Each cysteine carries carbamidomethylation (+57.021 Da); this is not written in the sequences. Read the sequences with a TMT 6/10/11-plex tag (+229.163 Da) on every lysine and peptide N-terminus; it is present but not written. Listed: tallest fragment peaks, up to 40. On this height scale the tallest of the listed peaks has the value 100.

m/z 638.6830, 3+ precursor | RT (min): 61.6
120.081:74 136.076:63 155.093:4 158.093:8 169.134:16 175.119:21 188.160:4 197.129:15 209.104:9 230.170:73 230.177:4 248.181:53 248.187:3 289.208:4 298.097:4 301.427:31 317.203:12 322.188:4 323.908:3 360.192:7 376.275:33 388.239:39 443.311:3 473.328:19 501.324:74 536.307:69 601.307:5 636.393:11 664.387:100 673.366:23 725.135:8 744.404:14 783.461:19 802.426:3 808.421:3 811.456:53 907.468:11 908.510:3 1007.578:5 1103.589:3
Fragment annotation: 376.275 is y1+ +K, 536.307 is y2+ +C, 673.366 is y3+ +H, 744.404 is y4+ +A, 907.468 is y5+ +Y, 1103.589 is y7+ +PV, 317.203 is b1+ +S, 388.239 is b2+ +A, 501.324 is b3+ +I, 664.387 is b4+ +Y, 811.456 is b5+ +F, 908.510 is b6+ +P, 1007.578 is b7+ +V, 289.208 is a1+, 473.328 is a3+, 636.393 is a4+, 783.461 is a5+, 169.134 is int(PV-CO), 197.129 is int(PV), 209.104 is int(AH), 298.097 is int(HC), 360.192 is int(PVY), 120.081 is F immonium, 136.076 is Y immonium, 230.170 is cleaved tag
Peptide call: SAIYFPVYAHCK
Confidence: 0.99
Modifications: only the fixed ones; Theoretical neutral mass: 1913.0275 Da; Intensity explained: 83%; Organism: Mus musculus; Measured neutral mass: 1913.027 Da; Peptide ends: one end was not made by the enzyme; Stretches of unproven order: none

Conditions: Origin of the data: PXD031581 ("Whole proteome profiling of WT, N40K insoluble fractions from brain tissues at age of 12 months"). The analysed material came from Mus musculus. The sample: run type: fraction series; material: hippocampus; time: 12 months of age; extract: RIPA-insoluble fraction (8 M urea, 2% SDS); tmt mix: wild type and N40K transgenic; fraction: 33. Protease used: trypsin. Which instrument and fragmentation? Q Exactive HF and HCD.